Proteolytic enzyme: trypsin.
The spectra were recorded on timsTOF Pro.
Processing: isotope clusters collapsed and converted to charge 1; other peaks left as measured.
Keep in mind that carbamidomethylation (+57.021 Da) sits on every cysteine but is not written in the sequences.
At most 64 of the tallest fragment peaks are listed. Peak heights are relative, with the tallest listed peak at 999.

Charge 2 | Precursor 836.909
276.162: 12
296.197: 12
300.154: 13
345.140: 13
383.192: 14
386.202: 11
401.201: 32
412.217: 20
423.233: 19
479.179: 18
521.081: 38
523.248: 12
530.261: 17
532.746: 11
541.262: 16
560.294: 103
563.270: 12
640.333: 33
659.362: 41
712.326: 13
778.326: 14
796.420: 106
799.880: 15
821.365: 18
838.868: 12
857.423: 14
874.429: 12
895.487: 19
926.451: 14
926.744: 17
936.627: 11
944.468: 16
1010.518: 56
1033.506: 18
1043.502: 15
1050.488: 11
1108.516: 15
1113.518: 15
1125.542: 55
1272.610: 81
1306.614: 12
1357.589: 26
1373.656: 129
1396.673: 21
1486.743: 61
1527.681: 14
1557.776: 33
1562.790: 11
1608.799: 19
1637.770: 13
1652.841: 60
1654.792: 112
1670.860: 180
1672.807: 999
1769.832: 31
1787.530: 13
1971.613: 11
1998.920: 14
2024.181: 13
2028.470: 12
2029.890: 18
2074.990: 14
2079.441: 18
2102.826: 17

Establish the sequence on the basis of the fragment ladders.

The precursor sits at m/z 836.909 with charge 2+, so the neutral mass is 1671.803 Da.

y series read C-terminus first; origin at water plus a proton (19.018):
y ion 423.233: +404.215 = an unread stretch
y ion 560.294: +137.061 = H
y ion 659.362: +99.068 = V
y ion 796.420: +137.058 = H
y ion 895.487: +99.067 = V
y ion 1010.518: +115.031 = D
y ion 1125.542: +115.024 = D
y ion 1272.610: +147.068 = F
y ion 1373.656: +101.046 = T
y ion 1486.743: +113.087 = L/I
y ion 1557.776: +71.033 = A
From the end of the y ladder to the whole peptide (MH+): 115.03 = D

The b ions, taken from the N-terminus, build up from a proton (1.007):
b ion 300.154: +299.147 = a gap that may be L/I + W (this step gives no order)
b ion 401.201: +101.047 = T
b ion 778.326: +377.125 = an unread stretch
b ion 1113.518: +335.192 = an unread stretch

Result: DALTFDDVHVH[404.215 Da], incomplete where a mass is shown. L stands for leucine or isoleucine, which have the same mass.

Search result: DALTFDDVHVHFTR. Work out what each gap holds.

404.215: FTR, 404.217 by calculation
Its calculated mass is 1671.801 Da, and the precursor gives 1671.803.

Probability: 99%
Identified fragments: 300.154 = b3; 383.192 = b4-H2O; 401.201 = b4; 423.233 = y3; 479.179 = internal-TFDD; 530.261 = b5-H2O; 560.294 = y4; 563.270 = y9(2+); 659.362 = y5; 778.326 = b7; 796.420 = y6; 895.487 = y7; 1010.518 = y8; 1108.516 = y9-NH3; 1113.518 = b10; 1125.542 = y9; 1272.610 = y10; 1373.656 = y11; 1486.743 = y12; 1557.776 = y13; 1672.807 = precursor